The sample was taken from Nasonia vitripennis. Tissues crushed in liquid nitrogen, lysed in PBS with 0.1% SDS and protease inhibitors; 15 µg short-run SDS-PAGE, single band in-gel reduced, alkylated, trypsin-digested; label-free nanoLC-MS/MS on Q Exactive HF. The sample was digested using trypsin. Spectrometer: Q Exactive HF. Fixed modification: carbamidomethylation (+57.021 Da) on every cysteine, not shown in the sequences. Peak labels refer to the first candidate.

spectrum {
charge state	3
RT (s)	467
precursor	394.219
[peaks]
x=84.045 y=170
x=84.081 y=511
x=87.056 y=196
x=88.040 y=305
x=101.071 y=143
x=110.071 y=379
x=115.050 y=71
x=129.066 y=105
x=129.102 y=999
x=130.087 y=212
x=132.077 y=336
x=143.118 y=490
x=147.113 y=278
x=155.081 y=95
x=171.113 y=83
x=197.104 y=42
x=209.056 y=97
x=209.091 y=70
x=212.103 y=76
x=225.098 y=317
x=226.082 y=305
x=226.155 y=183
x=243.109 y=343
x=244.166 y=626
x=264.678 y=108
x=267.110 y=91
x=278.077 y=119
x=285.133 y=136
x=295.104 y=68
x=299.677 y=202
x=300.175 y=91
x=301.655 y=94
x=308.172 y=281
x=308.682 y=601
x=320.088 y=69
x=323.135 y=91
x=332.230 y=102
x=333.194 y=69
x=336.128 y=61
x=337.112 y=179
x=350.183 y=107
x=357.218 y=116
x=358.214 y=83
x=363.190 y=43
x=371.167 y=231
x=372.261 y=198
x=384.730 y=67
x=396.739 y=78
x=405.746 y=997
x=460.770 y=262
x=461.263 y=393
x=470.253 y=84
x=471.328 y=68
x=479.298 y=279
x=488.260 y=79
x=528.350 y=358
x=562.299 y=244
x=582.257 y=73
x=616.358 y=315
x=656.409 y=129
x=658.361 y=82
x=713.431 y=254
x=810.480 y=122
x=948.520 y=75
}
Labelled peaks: 147.113 (y1), 244.166 (y2), 372.261 (y3), 471.328 (y4), 528.350 (y5), 264.678 (y5(2+)), 656.409 (y7), 713.431 (y8), 357.218 (y8(2+)), 810.480 (y9), 405.746 (y9(2+)), 243.109 (b2), 371.167 (b3), 582.257 (b6), 129.102 (y1-H2O), 130.087 (y1-NH3), 226.155 (y2-H2O), 461.263 (y10-NH3(2+)), 225.098 (b2-H2O), 226.082 (b2-NH3), 87.056 (a1), 212.103 (PGG internal), 84.045 (imm Q-NH3), 84.081 (imm K-NH3), 101.071 (imm Q)
Potential peptides: {"NQQPGGAGVKPK": "99%"}
PTMs: none | Elemental formula: C50H85N17O16 | Calculated monoisotopic mass: 1179.6360 Da | Share of listed intensity explained: 55% | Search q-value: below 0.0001
Probable co-eluting peptide: AVHFGKK, charge 2, m/z 393.73; its peaks: 171.113 (b2), 308.172 (b3), 332.230 (y3), 479.298 (y4), 616.358 (y5)